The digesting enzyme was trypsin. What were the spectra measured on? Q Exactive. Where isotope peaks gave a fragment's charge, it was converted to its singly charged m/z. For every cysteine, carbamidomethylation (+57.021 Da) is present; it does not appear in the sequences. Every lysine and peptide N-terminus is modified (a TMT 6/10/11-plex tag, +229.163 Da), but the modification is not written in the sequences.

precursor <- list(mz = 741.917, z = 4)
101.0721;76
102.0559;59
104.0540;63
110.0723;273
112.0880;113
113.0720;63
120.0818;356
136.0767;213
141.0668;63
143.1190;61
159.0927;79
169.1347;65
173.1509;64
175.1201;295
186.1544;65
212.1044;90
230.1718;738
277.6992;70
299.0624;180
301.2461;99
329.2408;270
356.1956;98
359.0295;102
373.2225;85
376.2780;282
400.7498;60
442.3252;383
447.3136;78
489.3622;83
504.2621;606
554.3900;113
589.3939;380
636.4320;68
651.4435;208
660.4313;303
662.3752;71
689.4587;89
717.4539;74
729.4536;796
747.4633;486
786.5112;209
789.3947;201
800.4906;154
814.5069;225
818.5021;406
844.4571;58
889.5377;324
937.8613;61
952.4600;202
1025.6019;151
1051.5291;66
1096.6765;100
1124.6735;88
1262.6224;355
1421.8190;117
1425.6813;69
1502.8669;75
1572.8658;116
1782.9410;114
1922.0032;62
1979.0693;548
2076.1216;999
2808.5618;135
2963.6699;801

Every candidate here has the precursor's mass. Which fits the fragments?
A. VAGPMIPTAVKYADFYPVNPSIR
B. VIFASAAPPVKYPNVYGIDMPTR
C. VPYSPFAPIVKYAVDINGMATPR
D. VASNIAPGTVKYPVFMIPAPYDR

The answer is B. b and y ions with a match: 2 for A, 18 for B, 3 for C and 2 for D.

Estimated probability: 0.99
What each peak is: y1 +R 175.1201; y3 +PT 373.2225; y4 +M 504.2621; y7 +GID 789.3947; y8 +Y 952.4600; y9 +V 1051.5291; y11 +PN 1262.6224; y12 +Y 1425.6813; y13 +K 1782.9410; y15 +PV 1979.0693; y16 +P 2076.1216; b1 +V 329.2408; b2 +I 442.3252; b3 +F 589.3939; b4 +A 660.4313; b5 +S 747.4633; b6 +A 818.5021; b7 +A 889.5377; y3-NH3 356.1956; b5-H2O 729.4536; b6-H2O 800.4906; a1 301.2461; PN internal 212.1044; PVK internal 554.3900; PPVK internal 651.4435; PVKY internal 717.4539; PPVKY internal 814.5069; immonium M 104.0540; immonium R-NH3 112.0880; immonium F 120.0818; immonium Y 136.0767; tag ion 230.1718